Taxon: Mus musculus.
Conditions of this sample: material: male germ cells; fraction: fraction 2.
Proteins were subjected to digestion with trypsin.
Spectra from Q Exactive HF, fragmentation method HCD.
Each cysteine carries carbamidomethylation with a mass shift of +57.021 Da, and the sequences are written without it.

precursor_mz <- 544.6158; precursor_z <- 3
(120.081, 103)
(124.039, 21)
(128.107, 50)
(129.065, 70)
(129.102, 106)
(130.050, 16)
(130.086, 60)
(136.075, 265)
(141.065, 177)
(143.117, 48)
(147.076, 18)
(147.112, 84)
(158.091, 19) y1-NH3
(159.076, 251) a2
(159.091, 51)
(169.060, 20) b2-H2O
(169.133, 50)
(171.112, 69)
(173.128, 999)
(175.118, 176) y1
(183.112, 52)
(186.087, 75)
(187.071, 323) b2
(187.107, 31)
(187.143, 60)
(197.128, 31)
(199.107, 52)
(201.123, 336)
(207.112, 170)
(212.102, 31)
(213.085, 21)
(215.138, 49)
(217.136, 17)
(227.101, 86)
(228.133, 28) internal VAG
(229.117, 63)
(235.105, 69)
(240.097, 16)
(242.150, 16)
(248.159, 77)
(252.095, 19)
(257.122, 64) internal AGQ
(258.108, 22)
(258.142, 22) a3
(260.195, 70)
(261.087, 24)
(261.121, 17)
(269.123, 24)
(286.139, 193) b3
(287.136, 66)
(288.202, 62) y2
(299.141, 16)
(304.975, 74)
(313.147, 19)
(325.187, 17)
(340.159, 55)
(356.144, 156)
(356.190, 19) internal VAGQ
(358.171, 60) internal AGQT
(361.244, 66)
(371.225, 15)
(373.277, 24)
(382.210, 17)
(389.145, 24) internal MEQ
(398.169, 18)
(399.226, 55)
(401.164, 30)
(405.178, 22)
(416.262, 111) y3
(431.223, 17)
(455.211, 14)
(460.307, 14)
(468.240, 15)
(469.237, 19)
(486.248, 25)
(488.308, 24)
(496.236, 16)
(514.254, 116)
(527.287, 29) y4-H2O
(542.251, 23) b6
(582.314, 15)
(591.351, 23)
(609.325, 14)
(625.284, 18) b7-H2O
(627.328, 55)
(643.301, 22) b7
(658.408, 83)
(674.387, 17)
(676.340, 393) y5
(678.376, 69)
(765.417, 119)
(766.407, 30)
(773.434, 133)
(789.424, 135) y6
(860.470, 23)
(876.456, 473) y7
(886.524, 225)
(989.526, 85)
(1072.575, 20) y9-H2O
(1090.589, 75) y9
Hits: {"GEVAGQTLSLMEQLR": 0.99}
Calculated monoisotopic mass: 1630.8349 Da
Error: -5.7 ppm
Matched intensity: 32%
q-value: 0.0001
Protein: Glutamine--tRNA ligase (Qars1, Q8BML9)
Residues: 211-225
Species: Mus musculus
Residues whose order the peaks leave open: G1-E2, A4-Q6, M11-E12